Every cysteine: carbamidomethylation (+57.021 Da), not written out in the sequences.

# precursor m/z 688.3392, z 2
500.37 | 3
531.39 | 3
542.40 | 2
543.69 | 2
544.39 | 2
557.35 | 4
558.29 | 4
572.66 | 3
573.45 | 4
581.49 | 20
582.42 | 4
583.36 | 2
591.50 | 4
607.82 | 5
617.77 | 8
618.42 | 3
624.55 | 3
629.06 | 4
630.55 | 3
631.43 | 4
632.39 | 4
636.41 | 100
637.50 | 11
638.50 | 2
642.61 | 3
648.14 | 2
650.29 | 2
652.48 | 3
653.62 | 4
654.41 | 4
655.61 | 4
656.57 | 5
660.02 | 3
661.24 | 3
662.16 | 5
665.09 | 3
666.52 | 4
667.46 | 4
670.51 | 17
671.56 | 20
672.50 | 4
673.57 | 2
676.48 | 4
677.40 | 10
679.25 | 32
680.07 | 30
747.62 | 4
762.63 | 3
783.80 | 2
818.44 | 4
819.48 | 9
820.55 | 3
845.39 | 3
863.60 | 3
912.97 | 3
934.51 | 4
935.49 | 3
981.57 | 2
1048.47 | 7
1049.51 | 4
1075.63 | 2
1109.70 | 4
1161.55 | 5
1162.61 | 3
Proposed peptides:
- TLLNDGGNDEVTK (prob. 0.99)
Modified residues: none
Chemical formula: C56H94N16O24
Calculated mass: 1374.6627 Da
Bonds covered: 6 of 12
Organism: Magallana gigas
Observed mass: 1374.664 Da
Explained peaks:
y(5)	591.50
y(8)	819.48
y(9)	934.51
y(10)	1048.47
y(11)	1161.55
y(11)(2+)	581.49
b(5)	557.35
b(7)	671.56
parent-H2O(2+)	679.25
b(7)+i	672.50
y(8)+i	820.55
y(9)+i	935.49
y(10)+i	1049.51
y(11)+i	1162.61

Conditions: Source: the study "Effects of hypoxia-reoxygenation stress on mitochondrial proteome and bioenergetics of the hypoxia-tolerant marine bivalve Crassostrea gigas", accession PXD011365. In terms of species, the sample is from Magallana gigas. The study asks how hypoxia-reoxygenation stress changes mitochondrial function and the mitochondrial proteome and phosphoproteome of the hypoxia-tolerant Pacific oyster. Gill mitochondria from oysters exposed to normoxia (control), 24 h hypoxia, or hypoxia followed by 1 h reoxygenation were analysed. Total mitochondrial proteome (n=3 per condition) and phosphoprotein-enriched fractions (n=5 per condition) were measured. The sample: material: gill mitochondria; extract: phosphoprotein-enriched mitochondrial proteins. Peptides were produced with trypsin as the protease. Fragment tolerance: 0.5 m/z.